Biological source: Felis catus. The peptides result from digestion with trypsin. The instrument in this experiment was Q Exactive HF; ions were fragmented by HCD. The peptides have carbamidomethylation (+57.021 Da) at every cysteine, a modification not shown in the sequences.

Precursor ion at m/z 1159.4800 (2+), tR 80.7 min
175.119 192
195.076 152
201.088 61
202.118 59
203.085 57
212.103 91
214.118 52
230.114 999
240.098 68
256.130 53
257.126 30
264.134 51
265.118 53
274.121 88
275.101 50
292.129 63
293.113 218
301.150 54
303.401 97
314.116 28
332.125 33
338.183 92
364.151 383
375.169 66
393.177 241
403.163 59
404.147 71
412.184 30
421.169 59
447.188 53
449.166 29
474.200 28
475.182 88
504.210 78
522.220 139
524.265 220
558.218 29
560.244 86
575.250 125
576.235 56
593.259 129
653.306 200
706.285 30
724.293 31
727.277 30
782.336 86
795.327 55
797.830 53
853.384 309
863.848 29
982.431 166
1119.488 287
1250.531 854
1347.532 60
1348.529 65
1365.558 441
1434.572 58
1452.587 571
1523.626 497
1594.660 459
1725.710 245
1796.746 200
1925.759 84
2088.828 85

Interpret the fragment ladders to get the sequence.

Charge 2+ and m/z 1159.4800 put the neutral mass of the precursor at 2316.945 Da.

y ions, from the C-terminus, starting at water plus a proton (19.018):
y1 175.119: +156.101 = R
y2 338.183: +163.064 = Y
y3 524.265: +186.082 = W
y4 653.306: +129.041 = E
y5 782.336: +129.030 = E
y6 853.384: +71.048 = A
y7 982.431: +129.047 = E
y8 1119.488: +137.057 = H
y9 1250.531: +131.043 = M
y10 1365.558: +115.027 = possibly D
y11 1452.587: +87.029 = S
y12 1523.626: +71.039 = A
y13 1594.660: +71.034 = A
y14 1725.710: +131.050 = M
y15 1796.746: +71.036 = A
What remains between the final y ion and the whole peptide (MH+)? 521.21 = a gap that this step does not resolve

In the b series, reading runs from the N-terminus and begins at a proton (1.007):
b2 230.114: +229.107 = a mass that would fit Q + T
b3 393.177: +163.063 = Y
b4 522.220: +129.043 = E
b5 593.259: +71.039 = A
b6 724.293: +131.034 = M
b7 795.327: +71.034 = A

Sequence with mass gaps: <gap 229.107>YEAMAAS<gap 115.027>MHEAEEWYR.

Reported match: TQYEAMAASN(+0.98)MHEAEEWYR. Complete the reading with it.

Gap 229.107 -> TQ (229.106)
Gap 115.027 -> N(+0.98) (115.027)
The whole peptide comes to 2316.942 Da, against 2316.945 measured.

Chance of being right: 99%
Interpreted peaks: y1 +R (175.119) | y2 +Y (338.183) | y3 +W (524.265) | y4 +E (653.306) | y5 +E (782.336) | y6 +A (853.384) | y7 +E (982.431) | y8 +H (1119.488) | y9 +M (1250.531) | y10 +N(+0.98) (1365.558) | y11 +S (1452.587) | y12 +A (1523.626) | y13 +A (1594.660) | y13(2+) (797.830) | y14 +M (1725.710) | y15 +A (1796.746) | y16 +E (1925.759) | y17 +Y (2088.828) | b2 +TQ (230.114) | b3 +Y (393.177) | b4 +E (522.220) | b5 +A (593.259) | b6 +M (724.293) | b7 +A (795.327) | y10-18 (1347.532) | y10-17 (1348.529) | y11-18 (1434.572) | b2-18 (212.103) | b3-18 (375.169) | b4-18 (504.210) | b5-18 (575.250) | b5-17 (576.235) | b6-18 (706.285) | a2 (202.118) | EA internal (201.088) | AM internal (203.085) | QY-28 internal (264.134) | YE-28 internal (265.118) | AMA internal (274.121) | YE-18 internal (275.101) | QY internal (292.129) | YE internal (293.113) | EAM-18 internal (314.116) | EAM internal (332.125) | YEA internal (364.151) | EAMA internal (403.163) | QYE internal (421.169)